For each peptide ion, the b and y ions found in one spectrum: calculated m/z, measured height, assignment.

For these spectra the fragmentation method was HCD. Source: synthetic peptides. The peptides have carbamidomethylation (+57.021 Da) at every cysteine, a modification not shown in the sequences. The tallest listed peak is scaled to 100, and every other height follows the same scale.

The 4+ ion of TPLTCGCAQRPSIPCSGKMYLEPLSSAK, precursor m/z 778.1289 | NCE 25
147.113	23 <y1>
199.108	49 <b2>
218.150	11 <y2>
312.192	40 <b3>
392.214	15 <y4>
413.239	25 <b4>
573.263	22 <b10^2>
573.270	22 <b5>
602.351	46 <y6>
707.699	18 <y19^3>
721.848	36 <b13^2>
731.393	26 <y7>
770.374	66 <b14^2>
793.707	9 <b21^3>
827.408	12 <y22^3>
834.410	35 <y15^2>
844.477	35 <y8>
846.415	47 <y23^3>
850.389	21 <b15^2>
899.759	52 <y24^3>
922.416	25 <b17^2>
933.441	100 <y25^3>
971.136	59 <y26^3>
982.995	14 <y18^2>
1007.541	47 <y9>
1138.581	46 <y10>
1442.688	14 <b13>

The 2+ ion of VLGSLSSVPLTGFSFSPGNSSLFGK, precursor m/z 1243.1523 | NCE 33
147.113	3 <y1>
204.134	9 <y2>
213.160	13 <b2>
270.181	5 <b3>
351.203	16 <y3>
357.213	14 <b4>
464.287	8 <y4>
470.297	9 <b5>
551.319	6 <y5>
557.329	4 <b6>
638.351	11 <y6>
644.361	4 <b7>
743.430	3 <b8>
809.415	7 <y8>
871.941	5 <y17^2>
906.468	100 <y9>
993.500	31 <y10>
1227.600	19 <y12>
1374.669	6 <y13>
1431.690	16 <y14>
1532.738	13 <y15>
1742.875	61 <y17>
1841.943	3 <y18>

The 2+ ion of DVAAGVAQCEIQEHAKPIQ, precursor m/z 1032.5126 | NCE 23
147.076	12 <y1>
215.103	7 <b2>
286.140	22 <b3>
357.177	7 <b4>
357.213	100 <y3>
414.198	33 <b5>
485.308	17 <y4>
513.267	41 <b6>
556.345	16 <y5>
584.304	20 <b7>
676.835	3 <y11^2>
693.404	27 <y6>
712.362	8 <b8>
740.864	5 <y12^2>
776.383	28 <y13^2>
822.447	15 <y7>
825.917	12 <y14^2>
854.410	62 <b16^2>
854.428	62 <y15^2>
872.393	7 <b9>
889.946	56 <y16^2>
902.936	7 <b17^2>
925.465	64 <y17^2>
950.505	22 <y8>
959.478	76 <b18^2>
974.999	28 <y18^2>
1001.436	9 <b10>
1063.589	9 <y9>
1114.520	11 <b11>
1192.632	11 <y10>
1242.578	4 <b12>
1352.663	14 <y11>
1371.621	6 <b13>
1480.721	9 <y12>
1508.680	3 <b14>
1551.758	11 <y13>
1579.717	3 <b15>
1707.812	6 <b16>
1707.848	6 <y15>

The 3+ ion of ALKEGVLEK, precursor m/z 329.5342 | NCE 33
147.113	100 <y1>
185.128	10 <b2>
276.155	80 <y2>
389.239	52 <y3>
401.737	13 <y7^2>
488.308	5 <y4>
545.329	25 <y5>
598.356	4 <b6>
674.372	45 <y6>
802.467	12 <y7>